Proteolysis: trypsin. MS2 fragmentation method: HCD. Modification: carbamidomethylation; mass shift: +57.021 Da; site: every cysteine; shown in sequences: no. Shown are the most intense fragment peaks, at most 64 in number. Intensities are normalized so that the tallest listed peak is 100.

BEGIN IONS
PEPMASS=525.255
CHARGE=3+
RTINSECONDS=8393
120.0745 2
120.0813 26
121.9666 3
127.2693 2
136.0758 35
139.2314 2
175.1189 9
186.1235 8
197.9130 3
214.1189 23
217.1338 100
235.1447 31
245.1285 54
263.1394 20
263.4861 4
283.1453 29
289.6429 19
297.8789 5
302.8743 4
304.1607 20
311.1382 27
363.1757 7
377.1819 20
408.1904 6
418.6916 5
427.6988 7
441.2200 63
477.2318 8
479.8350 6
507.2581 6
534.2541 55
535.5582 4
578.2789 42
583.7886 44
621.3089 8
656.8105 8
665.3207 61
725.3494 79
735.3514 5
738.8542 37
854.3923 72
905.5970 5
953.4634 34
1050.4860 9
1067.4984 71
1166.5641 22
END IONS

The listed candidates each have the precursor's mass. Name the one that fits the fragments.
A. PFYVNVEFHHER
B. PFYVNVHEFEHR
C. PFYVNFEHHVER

The peptide is PFYVNVEFHHER (A).

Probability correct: 99%
Peaks accounted for: 175.1189 y1 +R | 304.1607 y2 +E | 441.2200 y3 +H | 578.2789 y4 +H | 289.6429 y4²⁺ | 725.3494 y5 +F | 363.1757 y5²⁺ | 854.3923 y6 +E | 427.6988 y6²⁺ | 953.4634 y7 +V | 477.2318 y7²⁺ | 1067.4984 y8 +N | 534.2541 y8²⁺ | 1166.5641 y9 +V | 583.7886 y9²⁺ | 665.3207 y10²⁺ +Y | 738.8542 y11²⁺ +F | 245.1285 b2 +PF | 408.1904 b3 +Y | 507.2581 b4 +V | 621.3089 b5 +N | 418.6916 y6-H2O²⁺ | 1050.4860 y8-NH3 | 656.8105 y10-NH3²⁺ | 217.1338 a2 | 186.1235 internal VN-CO | 214.1189 internal VN | 235.1447 internal YV-CO | 263.1394 internal YV | 283.1453 internal FY-CO | 311.1382 internal FY | 377.1819 internal YVN | 120.0813 imm. F | 136.0758 imm. Y